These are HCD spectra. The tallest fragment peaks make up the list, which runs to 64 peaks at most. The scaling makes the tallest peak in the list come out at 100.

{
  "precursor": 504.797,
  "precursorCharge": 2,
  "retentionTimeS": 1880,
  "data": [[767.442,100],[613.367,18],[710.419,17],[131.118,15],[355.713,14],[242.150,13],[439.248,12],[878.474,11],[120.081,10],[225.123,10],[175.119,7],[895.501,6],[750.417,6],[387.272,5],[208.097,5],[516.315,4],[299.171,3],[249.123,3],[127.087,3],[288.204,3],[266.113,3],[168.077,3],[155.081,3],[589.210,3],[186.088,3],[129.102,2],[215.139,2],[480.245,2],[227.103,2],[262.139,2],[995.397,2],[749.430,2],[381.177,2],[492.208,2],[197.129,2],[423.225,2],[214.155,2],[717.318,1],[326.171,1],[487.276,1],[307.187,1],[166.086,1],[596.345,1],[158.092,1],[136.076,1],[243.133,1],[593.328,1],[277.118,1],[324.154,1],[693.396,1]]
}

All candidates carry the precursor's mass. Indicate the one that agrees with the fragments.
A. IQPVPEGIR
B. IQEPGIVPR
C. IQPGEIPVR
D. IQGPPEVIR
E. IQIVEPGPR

Answer: D
b and y ions that find a matching peak: 5 for A, 4 for B, 6 for C, 12 for D and 4 for E.

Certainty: 99%
Ion assignments: 127.087 -> int GP-CO; 155.081 -> int GP; 158.092 -> y1-NH3; 175.119 -> y1; 186.088 -> int QG; 214.155 -> a2; 225.123 -> b2-NH3; 227.103 -> int PE; 242.150 -> b2; 288.204 -> y2; 299.171 -> b3; 307.187 -> y5^2; 324.154 -> int PPE; 326.171 -> int PEV; 355.713 -> y6^2; 381.177 -> int GPPE; 387.272 -> y3; 423.225 -> int PPEV; 439.248 -> y8-H2O^2; 516.315 -> y4; 596.345 -> y5-NH3; 613.367 -> y5; 693.396 -> y6-NH3; 710.419 -> y6; 749.430 -> y7-H2O; 750.417 -> y7-NH3; 767.442 -> y7; 878.474 -> y8-NH3; 895.501 -> y8